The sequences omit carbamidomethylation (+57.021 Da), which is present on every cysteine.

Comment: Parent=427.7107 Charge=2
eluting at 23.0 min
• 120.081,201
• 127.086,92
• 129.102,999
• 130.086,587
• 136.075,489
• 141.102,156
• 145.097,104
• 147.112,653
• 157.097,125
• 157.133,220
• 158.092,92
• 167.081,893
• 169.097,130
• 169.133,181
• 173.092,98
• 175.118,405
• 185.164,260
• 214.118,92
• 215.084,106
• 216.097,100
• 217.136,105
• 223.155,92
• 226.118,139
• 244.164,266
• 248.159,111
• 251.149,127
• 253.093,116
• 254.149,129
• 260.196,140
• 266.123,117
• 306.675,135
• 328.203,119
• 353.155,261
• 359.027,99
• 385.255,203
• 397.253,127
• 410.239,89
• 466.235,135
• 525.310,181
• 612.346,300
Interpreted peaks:
147.112 → y1
260.196 → y2
397.253 → y3
525.310 → y5
612.346 → y6
306.675 → y6²⁺
129.102 → y1-H2O
130.086 → y1-NH3
215.084 → a2
216.097 → int. SGA
266.123 → int. GAH
353.155 → int. SGAH
Call: (pyro)-QMSGAHIK
Probability: 0.99
Modified residues: cyclisation to pyroglutamate on the N-terminus; Chemical formula: C36H59N11O11S; Theoretical neutral mass: 853.4116 Da; Mass error: -5.6 ppm; Explained intensity: 41%; Cleavages seen: 5 of 7; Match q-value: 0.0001; From protein: Poly(rC)-binding protein 4 (Pcbp4, P57724); Protein positions: 269-276; Protein's organism: Mus musculus; Precursor neutral mass: 853.407 Da; Stretches of unproven order: Q1-M2, G4-A5

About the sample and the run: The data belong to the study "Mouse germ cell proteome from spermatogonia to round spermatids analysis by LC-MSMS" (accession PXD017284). The sample analysed here came from Mus musculus. Sample details: material: male germ cells; fraction: fraction 2. Cleavage enzyme: trypsin. Instrument: Q Exactive HF (fragmentation by HCD).